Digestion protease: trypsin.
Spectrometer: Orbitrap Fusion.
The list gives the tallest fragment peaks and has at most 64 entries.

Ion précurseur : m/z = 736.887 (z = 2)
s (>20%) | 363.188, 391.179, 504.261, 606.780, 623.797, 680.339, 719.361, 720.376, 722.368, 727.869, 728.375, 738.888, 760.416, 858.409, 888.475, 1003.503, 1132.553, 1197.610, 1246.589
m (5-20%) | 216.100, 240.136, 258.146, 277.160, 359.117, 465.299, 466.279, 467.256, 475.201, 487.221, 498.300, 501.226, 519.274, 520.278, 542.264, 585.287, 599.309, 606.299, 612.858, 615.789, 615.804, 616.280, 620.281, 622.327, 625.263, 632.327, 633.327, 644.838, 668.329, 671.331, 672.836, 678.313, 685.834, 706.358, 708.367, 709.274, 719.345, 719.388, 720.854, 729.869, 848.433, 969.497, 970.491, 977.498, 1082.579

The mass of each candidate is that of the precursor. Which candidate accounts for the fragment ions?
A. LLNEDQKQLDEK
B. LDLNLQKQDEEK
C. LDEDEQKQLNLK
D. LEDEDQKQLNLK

A, that is, LLNEDQKQLDEK.

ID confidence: high, 90%
Annotation: y3 at 391.179, y4 at 504.261, y5 at 632.327, y6 at 760.416, y7 at 888.475, y8 at 1003.503, y9 at 1132.553, y10 at 1246.589, y10^2+ at 623.797, y11^2+ at 680.339, b5 at 585.287, b8 at 969.497, b9 at 1082.579, b10 at 1197.610, b10^2+ at 599.309, y2-H2O at 258.146, y11-H2O^2+ at 671.331, p-H2O^2+ at 727.869, p-NH3^2+ at 728.375, int NED at 359.117, int EDQK at 501.226
Probably co-isolated: KLQQQIESGVSEK, 2+, precursor 737.40. Ions: y3 at 363.188, b4 at 498.300, y5 at 519.274, y8 at 848.433